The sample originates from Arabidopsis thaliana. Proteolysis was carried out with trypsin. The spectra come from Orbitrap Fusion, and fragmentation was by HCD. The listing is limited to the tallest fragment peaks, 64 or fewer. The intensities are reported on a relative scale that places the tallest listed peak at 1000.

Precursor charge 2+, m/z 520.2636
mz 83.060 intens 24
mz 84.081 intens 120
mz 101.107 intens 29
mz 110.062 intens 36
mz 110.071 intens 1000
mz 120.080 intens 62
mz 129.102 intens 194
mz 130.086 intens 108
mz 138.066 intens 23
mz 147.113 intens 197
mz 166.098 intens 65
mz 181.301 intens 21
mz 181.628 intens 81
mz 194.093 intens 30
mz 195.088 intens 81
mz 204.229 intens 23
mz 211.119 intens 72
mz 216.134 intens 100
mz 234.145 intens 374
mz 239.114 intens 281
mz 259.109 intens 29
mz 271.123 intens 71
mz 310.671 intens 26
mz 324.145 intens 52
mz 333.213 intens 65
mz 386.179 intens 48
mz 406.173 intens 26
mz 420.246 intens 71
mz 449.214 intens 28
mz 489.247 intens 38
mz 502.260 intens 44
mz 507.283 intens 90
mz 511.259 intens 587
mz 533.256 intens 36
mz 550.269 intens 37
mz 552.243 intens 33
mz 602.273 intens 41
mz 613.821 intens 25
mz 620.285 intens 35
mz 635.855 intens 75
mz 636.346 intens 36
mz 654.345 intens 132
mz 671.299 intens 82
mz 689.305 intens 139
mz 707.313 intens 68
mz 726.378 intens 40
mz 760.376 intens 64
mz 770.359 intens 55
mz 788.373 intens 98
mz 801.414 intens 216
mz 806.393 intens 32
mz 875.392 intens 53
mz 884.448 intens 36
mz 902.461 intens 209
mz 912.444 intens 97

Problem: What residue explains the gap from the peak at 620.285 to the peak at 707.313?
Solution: A residue mass of 87.032, that of serine (S), matches the observed gap of 87.028.

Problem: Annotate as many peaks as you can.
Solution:
mz,ion
110.071,Imm-H
511.259,precursor-H2O++
234.145,y2
239.114,b2
801.414,y7
902.461,y8
147.113,y1
129.102,y1-H2O
689.305,b6-H2O
654.345,y6
84.081,Imm-K-NH3
130.086,y1-NH3
216.134,y2-H2O
788.373,b7-H2O
507.283,y5
211.119,a2
420.246,y4
707.313,b6
333.213,y3
120.080,Imm-F
386.179,b3
602.273,b5-H2O
884.448,y8-H2O
533.256,b4
620.285,b5
101.107,Imm-K

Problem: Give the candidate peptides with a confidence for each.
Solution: HTFFSSVSK (confident, 99%)

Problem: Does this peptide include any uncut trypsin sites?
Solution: No.

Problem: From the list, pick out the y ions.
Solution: y1, y2, y3, y4, y5, y6, y7 and y8.